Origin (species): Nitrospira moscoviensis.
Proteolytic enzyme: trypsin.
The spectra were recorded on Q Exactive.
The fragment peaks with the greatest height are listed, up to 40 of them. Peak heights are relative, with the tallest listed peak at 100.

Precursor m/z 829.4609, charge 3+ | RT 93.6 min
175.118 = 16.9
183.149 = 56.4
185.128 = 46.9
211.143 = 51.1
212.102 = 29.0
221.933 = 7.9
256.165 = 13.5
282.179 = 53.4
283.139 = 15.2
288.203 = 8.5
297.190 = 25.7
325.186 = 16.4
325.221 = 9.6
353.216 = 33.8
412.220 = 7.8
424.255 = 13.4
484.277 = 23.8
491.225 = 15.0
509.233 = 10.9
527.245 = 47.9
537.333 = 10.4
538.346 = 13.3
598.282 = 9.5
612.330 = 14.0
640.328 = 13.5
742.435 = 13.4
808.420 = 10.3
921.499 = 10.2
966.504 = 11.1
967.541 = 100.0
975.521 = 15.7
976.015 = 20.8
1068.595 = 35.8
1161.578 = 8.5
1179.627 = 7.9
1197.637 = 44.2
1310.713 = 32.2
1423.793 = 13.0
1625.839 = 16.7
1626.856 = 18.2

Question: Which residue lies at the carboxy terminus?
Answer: R, arginine.

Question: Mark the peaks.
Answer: 175.118 [y1 +R], 288.203 [y2 +I], 538.346 [y4 +HI], 742.435 [y6 +GF], 967.541 [y8 +PQ], 484.277 [y8++], 1068.595 [y9 +T], 1197.637 [y10 +E], 1310.713 [y11 +I], 1423.793 [y12 +I], 1625.839 [y14 +SD], 975.521 [y18++], 185.128 [b2 +AI], 256.165 [b3 +A], 353.216 [b4 +P], 537.333 [b6 +LA], 1179.627 [y10-H2O], 966.504 [y18-H2O++], 325.221 [a4], 183.149 [internal PL-CO], 211.143 [internal PL], 212.102 [internal PGG], 282.179 [internal IAP], 283.139 [internal PQG], 325.186 [internal PGGI], 412.220 [internal PGGIS], 527.245 [internal PGGISD], 976.015 [y18++ isotope], 1626.856 [y14 isotope]

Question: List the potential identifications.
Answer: AIAPLAPGGISDIIETPQGFHIIR (high, 99%)

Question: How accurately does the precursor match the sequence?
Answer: The calculated value is m/z 829.4637, and the resulting error is -3.4 ppm.

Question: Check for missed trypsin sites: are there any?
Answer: No, none.